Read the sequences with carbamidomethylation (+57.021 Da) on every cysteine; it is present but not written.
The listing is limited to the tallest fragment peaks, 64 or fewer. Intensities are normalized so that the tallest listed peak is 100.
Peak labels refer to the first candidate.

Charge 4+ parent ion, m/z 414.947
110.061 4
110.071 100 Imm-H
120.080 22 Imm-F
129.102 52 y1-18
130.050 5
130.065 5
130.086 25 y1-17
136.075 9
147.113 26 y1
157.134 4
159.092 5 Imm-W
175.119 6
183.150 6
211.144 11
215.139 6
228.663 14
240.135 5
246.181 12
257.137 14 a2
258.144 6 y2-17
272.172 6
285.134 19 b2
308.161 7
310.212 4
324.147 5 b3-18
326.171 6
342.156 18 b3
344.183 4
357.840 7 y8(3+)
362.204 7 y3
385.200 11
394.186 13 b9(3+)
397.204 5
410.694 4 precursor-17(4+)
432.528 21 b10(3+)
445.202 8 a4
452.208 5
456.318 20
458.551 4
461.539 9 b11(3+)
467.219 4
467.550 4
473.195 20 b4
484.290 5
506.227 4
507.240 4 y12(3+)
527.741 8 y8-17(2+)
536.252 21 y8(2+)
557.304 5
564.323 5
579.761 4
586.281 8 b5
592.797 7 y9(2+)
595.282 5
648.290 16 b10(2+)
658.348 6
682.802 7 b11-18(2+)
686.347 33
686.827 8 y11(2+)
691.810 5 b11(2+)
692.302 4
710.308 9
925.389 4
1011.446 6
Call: HFGMLHRWDDSQK [0.99]
PTMs: none | Share of listed intensity explained: 65% | From protein: Hsp90 co-chaperone Cdc37 (Cdc37, Q61081) | Position in protein: 162-174 | Organism: Mus musculus | Precursor neutral mass: 1655.759 Da | Residues whose order the peaks leave open: H6-D9

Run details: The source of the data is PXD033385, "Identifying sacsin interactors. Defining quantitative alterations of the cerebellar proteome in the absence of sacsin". Species in the dataset: Homo sapiens and Mus musculus. Recorded for this sample: strain: C57BL/6; material: cerebellum; genotype: wild type; extract: whole tissue lysate (8 M urea); method: Orbitrap Exploris 480. The proteins were cleaved with trypsin. Fragmentation = HCD.